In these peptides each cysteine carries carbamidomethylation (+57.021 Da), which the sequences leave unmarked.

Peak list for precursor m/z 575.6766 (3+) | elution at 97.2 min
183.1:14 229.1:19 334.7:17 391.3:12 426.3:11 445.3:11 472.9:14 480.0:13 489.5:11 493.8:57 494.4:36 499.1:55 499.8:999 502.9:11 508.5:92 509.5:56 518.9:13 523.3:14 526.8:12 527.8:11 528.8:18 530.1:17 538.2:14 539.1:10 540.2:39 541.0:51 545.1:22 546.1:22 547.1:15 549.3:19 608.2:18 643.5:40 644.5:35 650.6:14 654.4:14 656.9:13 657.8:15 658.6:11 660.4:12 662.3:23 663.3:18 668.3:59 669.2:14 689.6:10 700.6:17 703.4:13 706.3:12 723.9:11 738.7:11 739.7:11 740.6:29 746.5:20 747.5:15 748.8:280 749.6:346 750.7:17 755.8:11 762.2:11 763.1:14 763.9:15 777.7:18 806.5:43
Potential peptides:
1. LDPLK(+8.01)LQQLQNQIR(+10.01) (confident)
Monoisotopic mass: 1724.0064 Da; Intensity explained: 50%; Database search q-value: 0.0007; Protein match: Palladin (PALLD, Q8WX93); Location: 655-668
Annotated peaks: 499.8: y12(3+); 540.2: y4; 668.3: y5; 669.2: y5+i; 748.8: y12(2+); 806.5: y13(2+)

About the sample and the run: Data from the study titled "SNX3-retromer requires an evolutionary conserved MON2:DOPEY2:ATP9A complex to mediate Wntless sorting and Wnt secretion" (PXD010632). Organism of origin: Homo sapiens. Experimental condition: strain: RPE-1; material: cell lysate; extract: GFP nanotrap immunoprecipitation; silac channels: GFP (light), GFP-SNX3 (medium), GFP-SNX12 (heavy). Protein digestion was performed with trypsin. Instrument: LTQ Orbitrap Velos (fragmentation by CID). Fragment m/z values are accurate only to about 0.5.